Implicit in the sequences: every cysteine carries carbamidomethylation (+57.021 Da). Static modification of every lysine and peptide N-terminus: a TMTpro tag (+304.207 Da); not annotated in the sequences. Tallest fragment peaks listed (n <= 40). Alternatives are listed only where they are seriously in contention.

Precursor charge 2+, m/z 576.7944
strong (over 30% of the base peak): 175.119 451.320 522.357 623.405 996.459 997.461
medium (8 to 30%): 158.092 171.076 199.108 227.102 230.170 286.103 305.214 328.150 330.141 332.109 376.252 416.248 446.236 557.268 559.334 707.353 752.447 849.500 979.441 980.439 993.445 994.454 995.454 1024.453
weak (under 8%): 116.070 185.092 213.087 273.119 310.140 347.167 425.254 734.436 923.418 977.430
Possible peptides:
1. ASDEVGDR [0.99]
PTMs: only the fixed ones
Precursor mass error: -0.1 ppm
Share of listed intensity explained: 26%
From protein: Alpha-taxilin (Txlna, Q6PAM1)
Measured neutral mass: 1151.574 Da
Order not shown by the fragments: S2-E4, G6-D7
Annotated peaks:
  175.119 y1
  446.236 y4
  707.353 b4
  158.092 y1-NH3
  330.141 y3-NH3
  332.109 SDE internal
  305.214 tag ion
  557.268 y5-H2O
  376.252 b1
  273.119 y2-NH3
  347.167 y3

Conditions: Source organism: Mus musculus. Experimental condition: material: chondrocytes; extract: total protein (unenriched); fraction: 04. Proteins were proteolysed with trypsin. Note that the instrument was Orbitrap Fusion Lumos.